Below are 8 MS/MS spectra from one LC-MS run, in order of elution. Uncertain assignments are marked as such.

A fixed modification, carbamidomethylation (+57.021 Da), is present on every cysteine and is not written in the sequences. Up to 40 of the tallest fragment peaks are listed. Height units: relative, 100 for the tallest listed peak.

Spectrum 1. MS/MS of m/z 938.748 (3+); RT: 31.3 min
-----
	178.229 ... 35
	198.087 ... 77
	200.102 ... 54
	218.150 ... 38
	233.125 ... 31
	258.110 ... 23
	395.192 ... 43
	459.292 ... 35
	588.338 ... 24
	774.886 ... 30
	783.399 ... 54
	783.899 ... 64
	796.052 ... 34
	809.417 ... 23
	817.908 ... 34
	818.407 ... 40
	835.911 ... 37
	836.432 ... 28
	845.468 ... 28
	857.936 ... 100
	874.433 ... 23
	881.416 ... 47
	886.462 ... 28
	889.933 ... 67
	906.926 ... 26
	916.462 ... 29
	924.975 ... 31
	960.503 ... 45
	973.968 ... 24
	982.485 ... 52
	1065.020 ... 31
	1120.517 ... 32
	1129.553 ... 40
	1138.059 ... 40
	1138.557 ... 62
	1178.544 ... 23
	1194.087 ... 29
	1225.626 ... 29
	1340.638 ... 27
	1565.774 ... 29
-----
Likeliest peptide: GS[Phospho]AQES[Phospho]LDTISPKN[Deamidated]QHDEKELQAK
Chance of being right: 85%
Peak identities: 198.087 = b3-H3PO4, 783.899 = y13 2+ M+1, 783.399 = y13 2+, 982.485 = y17-H2O 2+, 960.503 = y8, 818.407 = y14-NH3 2+, 218.150 = y2, 459.292 = y4, 817.908 = y14-H2O 2+, 924.975 = y16-H2O 2+, 774.886 = y13-NH3 2+, 1565.774 = y13, 1225.626 = y10, 845.468 = y7, 1340.638 = y11, 588.338 = y5

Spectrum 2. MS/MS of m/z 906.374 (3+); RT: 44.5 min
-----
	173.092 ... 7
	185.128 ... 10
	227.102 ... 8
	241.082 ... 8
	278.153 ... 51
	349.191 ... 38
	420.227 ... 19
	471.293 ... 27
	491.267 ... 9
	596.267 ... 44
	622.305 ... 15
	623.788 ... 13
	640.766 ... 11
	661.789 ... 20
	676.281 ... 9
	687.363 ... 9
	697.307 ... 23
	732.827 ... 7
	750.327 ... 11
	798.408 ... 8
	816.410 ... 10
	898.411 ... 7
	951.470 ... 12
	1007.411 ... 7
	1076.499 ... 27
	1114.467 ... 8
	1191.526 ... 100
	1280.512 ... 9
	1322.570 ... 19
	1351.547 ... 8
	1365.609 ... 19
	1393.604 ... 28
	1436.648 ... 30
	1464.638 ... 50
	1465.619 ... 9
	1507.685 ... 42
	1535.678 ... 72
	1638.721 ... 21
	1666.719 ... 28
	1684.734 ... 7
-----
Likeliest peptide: YQCESENLNEVASDASPESQNCSV
Chance of being right: 60%
Peak identities: 1280.512 = y12, 676.281 = y6-H2O, 1351.547 = y13, 1007.411 = y9

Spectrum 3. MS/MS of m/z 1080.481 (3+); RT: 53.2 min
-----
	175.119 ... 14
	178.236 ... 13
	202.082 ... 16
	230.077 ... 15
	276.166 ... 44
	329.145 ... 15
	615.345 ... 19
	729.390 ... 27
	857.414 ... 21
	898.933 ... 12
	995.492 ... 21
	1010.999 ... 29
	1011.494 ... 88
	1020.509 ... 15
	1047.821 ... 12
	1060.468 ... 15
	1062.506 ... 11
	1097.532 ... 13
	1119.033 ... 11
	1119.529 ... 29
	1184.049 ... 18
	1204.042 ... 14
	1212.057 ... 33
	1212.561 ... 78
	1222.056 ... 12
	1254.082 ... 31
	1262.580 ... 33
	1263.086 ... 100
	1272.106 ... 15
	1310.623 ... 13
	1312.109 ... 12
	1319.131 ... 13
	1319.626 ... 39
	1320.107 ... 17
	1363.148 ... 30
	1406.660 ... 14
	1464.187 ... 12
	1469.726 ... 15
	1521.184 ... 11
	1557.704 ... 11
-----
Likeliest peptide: VDNSSLTGESEPQ[Deamidated]TRS[Phospho]PEFTHENPLETR isolated at M+1
Chance of being right: 85%
Close rivals: VDNSSLTGESEPQTRS[Phospho]PEFTHEN[Deamidated]PLETR isolated at M+1 (prob. 5%)
Peak identities (top candidate): 1263.086 = y22-H3PO4 2+, 1011.494 = y17-H3PO4 2+, 1212.561 = y21-H3PO4 2+, 276.166 = y2, 1319.626 = y23-H3PO4 2+, 1363.148 = y24-H3PO4 2+, 1119.529 = y19-H3PO4 2+, 729.390 = y6, 995.492 = y8, 615.345 = y5, 1184.049 = y20-H3PO4 2+, 202.082 = internal NS, 329.145 = b3, 230.077 = internal DN, 1060.468 = y17 2+, 175.119 = y1, 1406.660 = y25-H3PO4 2+, 1521.184 = y27-H3PO4 2+

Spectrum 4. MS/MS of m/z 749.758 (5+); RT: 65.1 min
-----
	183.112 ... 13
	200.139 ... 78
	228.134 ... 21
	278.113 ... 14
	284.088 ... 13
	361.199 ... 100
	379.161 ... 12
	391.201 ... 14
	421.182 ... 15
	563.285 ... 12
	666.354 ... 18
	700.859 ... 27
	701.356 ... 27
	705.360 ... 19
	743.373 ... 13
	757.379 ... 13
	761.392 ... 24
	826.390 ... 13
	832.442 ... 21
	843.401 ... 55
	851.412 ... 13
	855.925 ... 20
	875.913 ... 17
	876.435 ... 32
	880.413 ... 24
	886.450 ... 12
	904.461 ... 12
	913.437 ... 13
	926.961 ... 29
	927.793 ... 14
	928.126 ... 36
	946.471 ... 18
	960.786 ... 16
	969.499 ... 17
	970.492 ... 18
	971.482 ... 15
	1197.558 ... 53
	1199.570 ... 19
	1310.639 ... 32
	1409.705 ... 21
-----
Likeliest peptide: NLYNTMKPSNLDNLHYNVNS[Phospho]PKHHAATLDWR isolated at M+1
Chance of being right: 55%
Close rivals: NLYNTMKPSNLDNLHYNVN[Deamidated]S[Phospho]PKHHAATLDWR (prob. 10%); NLYNTMKPSNLDNLHYN[Deamidated]VNS[Phospho]PKHHAATLDWR (prob. 10%)
A deamidated peptide is hard to tell from a heavier isotope of the unmodified one.
Peak identities (top candidate): 361.199 = y2, 200.139 = a2, 701.356 = y12-H3PO4 2+ M+1, 700.859 = y12-H3PO4 2+, 761.392 = y6, 832.442 = y7, 228.134 = b2, 666.354 = y11 2+, 969.499 = y8, 391.201 = b3, 913.437 = y15 2+, 743.373 = y6-H2O, 379.161 = internal YNT

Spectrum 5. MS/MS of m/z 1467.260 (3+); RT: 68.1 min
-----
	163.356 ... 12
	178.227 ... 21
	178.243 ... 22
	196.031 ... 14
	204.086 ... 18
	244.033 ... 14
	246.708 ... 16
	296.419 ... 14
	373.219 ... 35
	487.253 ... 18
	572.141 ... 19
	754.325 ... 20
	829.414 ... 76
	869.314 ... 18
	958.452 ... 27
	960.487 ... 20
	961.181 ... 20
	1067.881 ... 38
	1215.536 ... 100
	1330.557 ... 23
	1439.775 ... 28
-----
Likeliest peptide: WHCENS[Phospho]QTTDDILVASAECPSDDEDIDPCEPSSANPTR isolated at M+1
Chance of being right: 15%
Close rivals: WHCENSQTTDDILVASAECPS[Phospho]DDEDIDPCEPSSANPTR isolated at M+1 (prob. 10%); WHCENSQTTDDILVAS[Phospho]AECPSDDEDIDPCEPSSANPTR isolated at M+1 (prob. 10%); WHCENSQT[Phospho]TDDILVASAECPSDDEDIDPCEPSSANPTR isolated at M+1 (prob. 10%)
Localization is not certain.
Peak identities (top candidate): 1215.536 = y11, 829.414 = y8, 373.219 = y3, 958.452 = y9, 1330.557 = y12, 487.253 = y4

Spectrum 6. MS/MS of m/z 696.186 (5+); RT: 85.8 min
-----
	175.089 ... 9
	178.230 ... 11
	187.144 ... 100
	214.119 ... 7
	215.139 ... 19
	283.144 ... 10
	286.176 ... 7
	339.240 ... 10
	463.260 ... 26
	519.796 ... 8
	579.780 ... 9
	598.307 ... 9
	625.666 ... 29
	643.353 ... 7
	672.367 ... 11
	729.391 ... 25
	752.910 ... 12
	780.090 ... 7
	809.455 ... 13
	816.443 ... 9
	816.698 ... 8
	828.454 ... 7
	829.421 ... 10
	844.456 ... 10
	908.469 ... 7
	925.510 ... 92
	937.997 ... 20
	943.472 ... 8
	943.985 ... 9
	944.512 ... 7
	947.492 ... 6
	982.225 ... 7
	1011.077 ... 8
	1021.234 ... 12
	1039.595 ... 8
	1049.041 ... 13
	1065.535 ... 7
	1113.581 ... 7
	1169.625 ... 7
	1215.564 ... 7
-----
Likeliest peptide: unknown

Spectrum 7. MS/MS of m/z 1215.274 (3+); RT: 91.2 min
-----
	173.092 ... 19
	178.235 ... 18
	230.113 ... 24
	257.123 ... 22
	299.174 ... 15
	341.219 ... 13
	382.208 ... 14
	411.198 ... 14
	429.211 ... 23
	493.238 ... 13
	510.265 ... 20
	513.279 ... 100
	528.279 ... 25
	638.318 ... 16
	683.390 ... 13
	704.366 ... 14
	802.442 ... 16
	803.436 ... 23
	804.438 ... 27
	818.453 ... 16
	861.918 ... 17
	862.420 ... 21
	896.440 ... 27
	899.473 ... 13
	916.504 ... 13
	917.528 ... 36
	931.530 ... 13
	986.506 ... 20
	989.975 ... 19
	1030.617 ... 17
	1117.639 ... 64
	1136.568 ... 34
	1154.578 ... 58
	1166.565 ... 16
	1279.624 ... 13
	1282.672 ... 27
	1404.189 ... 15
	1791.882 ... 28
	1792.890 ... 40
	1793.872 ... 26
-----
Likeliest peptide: TAGAQVVLTDQELQLWPS[Phospho]DLDKPSASEGLPPGSR isolated at M+1
Chance of being right: 90%
Peak identities: 513.279 = y5, 1154.578 = y12, 1792.890 = y18-H3PO4 M+1, 1136.568 = y12-H2O, 1791.882 = y18-H3PO4, 1282.672 = y13, 896.440 = y18-H3PO4 2+, 528.279 = b6, 230.113 = b3, 429.211 = b5, 257.123 = internal GAQ, 510.265 = b6-H2O, 173.092 = b2, 299.174 = internal AQV, 411.198 = b5-H2O, 899.473 = y9, 683.390 = y7

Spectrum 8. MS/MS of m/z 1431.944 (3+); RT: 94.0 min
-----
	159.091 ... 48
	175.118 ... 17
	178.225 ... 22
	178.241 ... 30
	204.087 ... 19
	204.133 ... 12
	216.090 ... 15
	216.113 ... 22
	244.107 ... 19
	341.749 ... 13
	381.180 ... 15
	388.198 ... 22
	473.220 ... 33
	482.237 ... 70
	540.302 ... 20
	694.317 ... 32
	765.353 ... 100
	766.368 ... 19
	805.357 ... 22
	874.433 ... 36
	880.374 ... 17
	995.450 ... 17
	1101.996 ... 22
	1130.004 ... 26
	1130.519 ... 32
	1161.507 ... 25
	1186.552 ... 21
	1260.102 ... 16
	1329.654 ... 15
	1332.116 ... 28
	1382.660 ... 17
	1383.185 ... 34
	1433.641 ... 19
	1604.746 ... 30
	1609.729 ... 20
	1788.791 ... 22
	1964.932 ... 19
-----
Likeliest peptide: ATGWWS[Phospho]SDDNLDSDSGFLGGRPPGEPGGPFCLDAPDGSYR isolated at M+1
Chance of being right: 25%
Close rivals: ATGWWSS[Phospho]DDNLDSDSGFLGGRPPGEPGGPFCLDAPDGSYR isolated at M+1 (prob. 15%); ATGWWSSDDNLDS[Phospho]DSGFLGGRPPGEPGGPFCLDAPDGSYR isolated at M+1 (prob. 10%); AT[Phospho]GWWSSDDNLDSDSGFLGGRPPGEPGGPFCLDAPDGSYR isolated at M+1 (prob. 5%)
Localization is not certain.
Peak identities (top candidate): 765.353 = y7, 482.237 = y4, 159.091 = imm. W, 694.317 = y6, 1332.116 = y26 2+, 1130.004 = y22 2+, 1186.552 = y23 2+, 880.374 = y8, 175.118 = y1, 1260.102 = y24 2+

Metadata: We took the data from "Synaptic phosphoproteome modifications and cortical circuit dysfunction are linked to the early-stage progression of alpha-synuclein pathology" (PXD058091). The sample was obtained from Mus musculus. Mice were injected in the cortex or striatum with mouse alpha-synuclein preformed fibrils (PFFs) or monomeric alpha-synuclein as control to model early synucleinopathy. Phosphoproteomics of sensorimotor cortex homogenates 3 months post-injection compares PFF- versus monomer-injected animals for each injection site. The sample: strain: C57; material: sensorimotor cortex homogenate; treatment: alpha-synuclein preformed fibrils; time: 3 months post-injection; extract: phosphopeptide enrichment (PolyMAC). The sample was digested using trypsin. The measurements used Orbitrap Fusion Lumos as the mass spectrometer and HCD for fragmentation.